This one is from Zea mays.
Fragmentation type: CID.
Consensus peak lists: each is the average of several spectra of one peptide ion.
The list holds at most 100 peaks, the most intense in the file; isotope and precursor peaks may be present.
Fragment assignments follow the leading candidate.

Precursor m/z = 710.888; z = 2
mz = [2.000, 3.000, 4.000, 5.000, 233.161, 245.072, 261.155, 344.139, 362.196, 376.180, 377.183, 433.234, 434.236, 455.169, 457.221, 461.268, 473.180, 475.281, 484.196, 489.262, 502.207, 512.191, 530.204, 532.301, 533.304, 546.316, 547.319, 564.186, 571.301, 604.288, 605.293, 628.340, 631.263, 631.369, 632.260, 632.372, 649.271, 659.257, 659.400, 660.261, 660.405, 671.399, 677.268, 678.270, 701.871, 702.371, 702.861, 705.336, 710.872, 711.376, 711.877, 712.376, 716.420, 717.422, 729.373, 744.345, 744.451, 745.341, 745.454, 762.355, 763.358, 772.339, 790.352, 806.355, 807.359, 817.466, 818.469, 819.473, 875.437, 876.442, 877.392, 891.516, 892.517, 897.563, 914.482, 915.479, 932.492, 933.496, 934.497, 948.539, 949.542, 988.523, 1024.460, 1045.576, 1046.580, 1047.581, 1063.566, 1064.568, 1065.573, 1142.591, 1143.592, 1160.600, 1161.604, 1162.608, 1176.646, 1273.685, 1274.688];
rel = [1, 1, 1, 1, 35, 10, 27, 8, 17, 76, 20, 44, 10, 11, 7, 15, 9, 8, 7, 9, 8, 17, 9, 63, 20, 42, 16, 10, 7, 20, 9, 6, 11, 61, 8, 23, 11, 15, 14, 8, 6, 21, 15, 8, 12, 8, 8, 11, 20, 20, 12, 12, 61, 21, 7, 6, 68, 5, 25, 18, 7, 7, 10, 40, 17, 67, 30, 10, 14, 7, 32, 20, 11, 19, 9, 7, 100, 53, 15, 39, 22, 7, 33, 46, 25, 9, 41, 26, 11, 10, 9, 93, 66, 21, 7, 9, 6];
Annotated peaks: 362.196 is y(3) | 433.234 is y(4) | 546.316 is y(5) | 659.400 is y(6) | 716.420 is y(7) | 817.466 is y(8) | 932.492 is y(9) | 1045.576 is y(10) | 1273.685 is y(12) | 261.155 is b(2) | 376.180 is b(3) | 489.262 is b(4) | 604.288 is b(5) | 705.336 is b(6) | 762.355 is b(7) | 875.437 is b(8) | 988.523 is b(9) | 1160.600 is b(11) | 914.482 is y(9)-H2O | 628.340 is y(12)-H2O++ | 744.345 is b(7)-H2O | 1142.591 is b(11)-H2O | 233.161 is a(2) | 461.268 is a(4) | 701.871 is parent-H2O++ | 710.872 is parent++ | 344.139 is int DLD | 457.221 is int LDLD | 377.183 is b(3) iso1 | 434.236 is y(4) iso1 | 547.319 is y(5) iso1 | 605.293 is b(5) iso1 | 660.405 is y(6) iso1 | 702.371 is parent-H2O++ iso1 | 702.861 is parent-H2O++ iso2 | 711.376 is parent++ iso1 | 711.877 is parent++ iso2 | 712.376 is parent++ iso3 | 717.422 is y(7) iso1 | 745.341 is b(7)-H2O iso1 | 763.358 is b(7) iso1 | 818.469 is y(8) iso1 | 819.473 is y(8) iso2 | 876.442 is b(8) iso1 | 915.479 is y(9)-H2O iso1 | 933.496 is y(9) iso1 | 934.497 is y(9) iso2 | 1046.580 is y(10) iso1 | 1047.581 is y(10) iso2 | 1143.592 is b(11)-H2O iso1 | 1161.604 is b(11) iso1 | 1162.608 is b(11) iso2 | 1274.688 is y(12) iso1
Proposed sequence: FLDLDTGIIATNK
Confidence: confident
Also possible: none
Backbone bonds with an ion: 11 of 12
Stretches of unproven order: N12-K13